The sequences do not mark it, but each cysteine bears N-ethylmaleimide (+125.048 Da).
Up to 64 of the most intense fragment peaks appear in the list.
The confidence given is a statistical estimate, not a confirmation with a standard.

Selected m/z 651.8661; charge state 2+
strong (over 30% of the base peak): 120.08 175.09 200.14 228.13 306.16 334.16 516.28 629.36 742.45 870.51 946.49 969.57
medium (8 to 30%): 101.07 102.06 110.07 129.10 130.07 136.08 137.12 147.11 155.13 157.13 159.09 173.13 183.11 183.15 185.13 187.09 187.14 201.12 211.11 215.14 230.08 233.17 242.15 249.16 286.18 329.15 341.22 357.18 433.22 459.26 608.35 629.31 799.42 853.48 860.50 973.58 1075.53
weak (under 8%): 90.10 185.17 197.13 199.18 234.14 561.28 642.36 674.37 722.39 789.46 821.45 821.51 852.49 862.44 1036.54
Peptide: FWVQLIGPQSK (0.99)
Chemical formula: C63H95N15O15
Calculated mass: 1301.7132 Da
Matched intensity: 56%
Cleavages seen: 8 of 10
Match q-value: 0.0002
Measured neutral mass: 1301.718 Da
Fragment ions: imm. Q at 101.07 | imm. F at 120.08 | y1-18 at 129.10 | y1 at 147.11 | imm. W at 159.09 | int(VQ-28) at 200.14 | int(VQ) at 228.13 | y2 at 234.14 | int(QL) at 242.15 | a2 at 306.16 | b2 at 334.16 | int(VQL) at 341.22 | b3 at 433.22 | y4 at 459.26 | y5 at 516.28 | b4 at 561.28 | y6 at 629.36 | b5 at 674.37 | y7 at 742.45 | y8-18 at 852.49 | y8-17 at 853.48 | y8 at 870.51 | y9 at 969.57

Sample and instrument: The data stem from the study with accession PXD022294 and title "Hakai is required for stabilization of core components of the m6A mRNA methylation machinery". Sample organism: Drosophila melanogaster. Sample conditions: strain: S2R+; material: cells; silac mix: Hakai knockdown (heavy) vs lacZ control knockdown (light), forward. Digested with trypsin. The fragmentation method was HCD, and the measurements were made on Q Exactive Plus.